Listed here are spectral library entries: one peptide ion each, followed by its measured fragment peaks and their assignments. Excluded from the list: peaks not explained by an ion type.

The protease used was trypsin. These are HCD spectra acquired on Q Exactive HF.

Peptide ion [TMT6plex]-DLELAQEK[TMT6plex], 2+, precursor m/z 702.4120
peak 230.170 9999 = whole tag
peak 345.197 4757 = b1+
peak 376.276 3185 = y1+
peak 430.287 828 = a2+
peak 458.282 1453 = b2+
peak 505.319 1008 = y2+
peak 559.329 959 = a3+
peak 587.324 3783 = b3+
peak 616.351 380 = y3-NH3+
peak 633.377 744 = y3+
peak 672.413 322 = a4+
peak 700.409 1523 = b4+
peak 704.414 949 = y4+
peak 771.445 670 = b5+
peak 817.498 507 = y5+
peak 899.504 459 = b6+
Posterior probability: 99%